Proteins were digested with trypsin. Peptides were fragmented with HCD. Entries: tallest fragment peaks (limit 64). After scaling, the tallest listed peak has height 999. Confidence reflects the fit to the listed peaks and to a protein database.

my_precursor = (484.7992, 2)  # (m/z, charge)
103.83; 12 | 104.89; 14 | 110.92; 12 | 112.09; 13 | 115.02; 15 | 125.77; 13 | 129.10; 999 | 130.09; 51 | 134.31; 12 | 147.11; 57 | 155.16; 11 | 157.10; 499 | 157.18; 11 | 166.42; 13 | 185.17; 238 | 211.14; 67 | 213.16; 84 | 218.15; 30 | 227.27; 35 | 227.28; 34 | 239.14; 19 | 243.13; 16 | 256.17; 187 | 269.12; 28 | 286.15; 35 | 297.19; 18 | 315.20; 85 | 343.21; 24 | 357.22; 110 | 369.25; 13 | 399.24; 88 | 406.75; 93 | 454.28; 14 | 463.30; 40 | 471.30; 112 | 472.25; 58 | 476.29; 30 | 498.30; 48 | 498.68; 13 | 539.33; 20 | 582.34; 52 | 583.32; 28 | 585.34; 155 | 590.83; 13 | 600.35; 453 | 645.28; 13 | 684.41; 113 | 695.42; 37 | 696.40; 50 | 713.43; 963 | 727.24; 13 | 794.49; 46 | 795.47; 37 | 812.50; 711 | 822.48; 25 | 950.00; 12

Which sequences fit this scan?
(+43.01)-IVIERPAK
Estimated confidence: probable

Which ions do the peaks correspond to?
imm. R-NH3 at 112.09, a1 at 129.10, y1-NH3 at 130.09, y1 at 147.11, b1 at 157.10, int(VI-CO) at 185.17, int(VI) at 213.16, y2 at 218.15, int(IE) at 243.13, b2 at 256.17, int(ER) at 286.15, y3-H2O at 297.19, y3 at 315.20, y6 2+ at 357.22, b3 at 369.25, int(IER) at 399.24, y7 2+ at 406.75, y4-NH3 at 454.28, y4 at 471.30, precursor-NH3 2+ at 476.29, int(VIER) at 498.30, y5-H2O at 582.34, y5-NH3 at 583.32, y5 at 600.35, y6-H2O at 695.42, y6-NH3 at 696.40, y6 at 713.43, y7-H2O at 794.49, y7-NH3 at 795.47, y7 at 812.50, b7 at 822.48

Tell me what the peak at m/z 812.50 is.
m/z 812.50 is labelled y7, which refers to the last 7 residues (VIERPAK), charge 1+.

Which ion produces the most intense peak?
For m/z 129.10, the assignment is a1: the first residue (I), charge 1+, minus CO.

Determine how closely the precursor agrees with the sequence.
Calculation gives m/z 484.7980, hence an error of +2.5 ppm.